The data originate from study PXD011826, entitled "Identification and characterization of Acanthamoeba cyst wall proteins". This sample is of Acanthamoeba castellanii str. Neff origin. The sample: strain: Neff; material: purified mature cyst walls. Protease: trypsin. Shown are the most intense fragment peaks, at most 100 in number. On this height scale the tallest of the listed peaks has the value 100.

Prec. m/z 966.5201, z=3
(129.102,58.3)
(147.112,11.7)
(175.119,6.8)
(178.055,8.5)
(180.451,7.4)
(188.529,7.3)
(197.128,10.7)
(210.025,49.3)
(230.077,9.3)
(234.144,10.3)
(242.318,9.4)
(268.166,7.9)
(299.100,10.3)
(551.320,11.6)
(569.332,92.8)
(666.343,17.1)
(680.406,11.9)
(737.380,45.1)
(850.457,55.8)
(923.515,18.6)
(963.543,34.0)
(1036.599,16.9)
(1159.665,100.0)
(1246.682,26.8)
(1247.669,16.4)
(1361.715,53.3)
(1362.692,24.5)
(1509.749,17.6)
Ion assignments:
147.112,y1
234.144,y2
551.320,y5
666.343,y6
737.380,y7
850.457,y8
963.543,y9
1159.665,y11
1246.682,y12
1361.715,y13
923.515,b8
1036.599,b9
1247.669,b23++
129.102,y1-H2O
197.128,int(PV)
230.077,int(ND)
Candidate: DLKPENLLLANDSIDSPVLLADFGLSK, 99%
Modifications: none
Mass error: -1.7 ppm
Backbone bonds with an ion: 13 of 26
Protein match: Camk2b protein (ACA1_194970, L8H5H0)
Measured neutral mass: 2896.538 Da